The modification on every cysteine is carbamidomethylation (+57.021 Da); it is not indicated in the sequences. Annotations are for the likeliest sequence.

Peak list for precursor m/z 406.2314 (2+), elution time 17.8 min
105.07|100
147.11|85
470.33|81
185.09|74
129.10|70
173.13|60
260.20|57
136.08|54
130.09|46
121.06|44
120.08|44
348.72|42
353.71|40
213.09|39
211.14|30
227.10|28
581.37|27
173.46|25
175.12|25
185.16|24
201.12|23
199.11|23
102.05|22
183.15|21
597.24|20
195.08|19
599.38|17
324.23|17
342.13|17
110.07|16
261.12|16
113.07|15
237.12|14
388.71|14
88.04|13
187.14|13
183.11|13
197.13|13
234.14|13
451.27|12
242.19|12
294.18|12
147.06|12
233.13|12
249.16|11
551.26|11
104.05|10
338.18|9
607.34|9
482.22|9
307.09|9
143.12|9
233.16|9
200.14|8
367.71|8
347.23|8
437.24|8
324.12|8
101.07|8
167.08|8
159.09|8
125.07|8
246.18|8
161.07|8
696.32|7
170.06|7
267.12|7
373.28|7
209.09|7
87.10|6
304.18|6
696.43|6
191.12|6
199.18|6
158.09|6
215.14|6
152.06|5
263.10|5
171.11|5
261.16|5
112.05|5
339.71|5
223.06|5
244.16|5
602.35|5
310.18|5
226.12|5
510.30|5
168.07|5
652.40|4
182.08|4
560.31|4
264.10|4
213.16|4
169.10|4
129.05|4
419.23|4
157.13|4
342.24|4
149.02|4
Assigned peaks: 147.11 (y1 +K) | 260.20 (y2 +L) | 373.28 (y3 +I) | 470.33 (y4 +P) | 599.38 (y5 +E) | 696.43 (y6 +P) | 348.72 (y6^2+) | 213.09 (b2 +DP) | 342.13 (b3 +E) | 129.10 (y1-H2O) | 130.09 (y1-NH3) | 242.19 (y2-H2O) | 581.37 (y5-H2O) | 339.71 (y6-H2O^2+) | 195.08 (b2-H2O) | 324.12 (b3-H2O) | 88.04 (a1) | 185.09 (a2) | 324.23 (int(PIL)) | 437.24 (int(PEPI)) | 102.05 (E immonium)
Candidate peptides:
1) DPEPILK, low, 45%
2) DPEPLLK, low, 45%
3) PDEPIIK, very low, 10%
Measured neutral mass: 810.448 Da

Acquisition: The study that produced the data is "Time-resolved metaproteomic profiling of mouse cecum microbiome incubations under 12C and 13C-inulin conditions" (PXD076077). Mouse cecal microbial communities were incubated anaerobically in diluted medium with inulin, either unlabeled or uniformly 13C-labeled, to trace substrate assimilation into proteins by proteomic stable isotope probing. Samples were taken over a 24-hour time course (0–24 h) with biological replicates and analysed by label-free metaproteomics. Protein digestion was performed with trypsin. Acquired on Orbitrap Fusion with HCD.